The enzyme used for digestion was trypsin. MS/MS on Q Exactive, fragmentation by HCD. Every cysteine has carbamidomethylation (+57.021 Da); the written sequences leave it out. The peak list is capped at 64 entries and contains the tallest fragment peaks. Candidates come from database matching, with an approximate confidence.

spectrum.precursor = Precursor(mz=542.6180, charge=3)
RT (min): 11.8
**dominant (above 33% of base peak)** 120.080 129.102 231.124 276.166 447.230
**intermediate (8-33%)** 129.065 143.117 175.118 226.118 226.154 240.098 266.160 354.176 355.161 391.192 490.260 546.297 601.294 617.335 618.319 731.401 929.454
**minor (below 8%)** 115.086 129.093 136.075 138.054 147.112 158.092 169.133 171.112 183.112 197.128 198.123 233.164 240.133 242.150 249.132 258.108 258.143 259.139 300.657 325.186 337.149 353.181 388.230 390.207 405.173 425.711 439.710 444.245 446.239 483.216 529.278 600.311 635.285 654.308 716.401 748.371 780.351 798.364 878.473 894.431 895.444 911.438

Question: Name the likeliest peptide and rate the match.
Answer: KHPQQEFLQVDTR
Confidence: near certain, 99%

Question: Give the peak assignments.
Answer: 175.118 [y1] | 276.166 [y2] | 391.192 [y3] | 490.260 [y4] | 618.319 [y5] | 731.401 [y6] | 878.473 [y7] | 266.160 [b2] | 748.371 [b6] | 895.444 [b7] | 158.092 [y1-NH3] | 259.139 [y2-NH3] | 600.311 [y5-H2O] | 601.294 [y5-NH3] | 300.657 [y5-H2O++] | 249.132 [b2-NH3] | 439.710 [b7-NH3++] | 198.123 [PQ-CO internal] | 226.118 [PQ internal] | 240.098 [QE-H2O internal] | 242.150 [LQ internal] | 258.108 [QE internal] | 354.176 [PQQ internal] | 405.173 [QEF internal] | 483.216 [PQQE internal] | 120.080 [imm. F]

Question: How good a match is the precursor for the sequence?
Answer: 0.0 ppm, based on a calculated m/z of 542.6180.